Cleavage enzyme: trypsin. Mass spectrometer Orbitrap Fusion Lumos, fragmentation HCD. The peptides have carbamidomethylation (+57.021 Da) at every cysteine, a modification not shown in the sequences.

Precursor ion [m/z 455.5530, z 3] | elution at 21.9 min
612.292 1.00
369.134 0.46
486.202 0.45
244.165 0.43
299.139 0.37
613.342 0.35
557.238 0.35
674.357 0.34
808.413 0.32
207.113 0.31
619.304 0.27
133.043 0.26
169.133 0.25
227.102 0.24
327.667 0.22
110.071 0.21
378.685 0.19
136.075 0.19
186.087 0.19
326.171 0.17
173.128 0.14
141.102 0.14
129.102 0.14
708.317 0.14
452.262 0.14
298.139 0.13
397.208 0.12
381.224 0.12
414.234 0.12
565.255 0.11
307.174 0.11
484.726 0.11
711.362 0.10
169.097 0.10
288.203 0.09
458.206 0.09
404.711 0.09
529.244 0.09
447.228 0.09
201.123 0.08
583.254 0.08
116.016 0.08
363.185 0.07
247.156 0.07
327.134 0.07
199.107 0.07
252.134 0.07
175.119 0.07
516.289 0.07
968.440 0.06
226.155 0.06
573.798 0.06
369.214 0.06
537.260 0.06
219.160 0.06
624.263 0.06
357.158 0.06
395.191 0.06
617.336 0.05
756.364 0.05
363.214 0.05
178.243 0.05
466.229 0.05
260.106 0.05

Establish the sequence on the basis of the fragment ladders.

The uncharged mass of the precursor at m/z 455.5530 (3+) is 1363.637 Da.

Take water plus a proton (19.018) as the start and read the y series from the C-terminus:
y2 244.165: +225.147 = perhaps K + P (order unknown)
y3 381.224: +137.059 = H
y4 452.262: +71.038 = A
y5 612.292: +160.030 = C(+57.02)
y6 711.362: +99.070 = V
y7 808.413: +97.051 = P
y8 968.440: +160.027 = C(+57.02)
Delta (MH+ - last y): 396.20 = a gap, not read here

b series, reading in from the N-terminus, initial value a proton (1.007):
b2 169.097: +168.090 = perhaps A + P (order unknown)
b3 298.139: +129.042 = E
b4 397.208: +99.069 = V
b5 557.238: +160.030 = C(+57.02)

Result: (168.090 Da)EVCPVCAH(225.147 Da), incomplete where a mass is shown.

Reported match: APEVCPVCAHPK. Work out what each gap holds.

AP accounts for the 168.090 gap (calc. 168.090).
PK accounts for the 225.147 gap (calc. 225.148).
Its calculated mass is 1363.638 Da, and the precursor gives 1363.637.

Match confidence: 99%
Fragment annotation:
612.292,y5
369.134,internal CAH
486.202,internal PEVC
244.165,y2
557.238,b5
808.413,y7
133.043,imm. C(cam)
110.071,imm. H
326.171,internal PEV
141.102,a2
129.102,y1-H2O
452.262,y4
298.139,b3
397.208,b4
381.224,y3
565.255,internal PVCAH
484.726,y8++
711.362,y6
169.097,b2
404.711,y7++
529.244,a5
583.254,internal PEVCP
968.440,y8
226.155,y2-H2O
369.214,a4
357.158,internal VCP
363.214,y3-H2O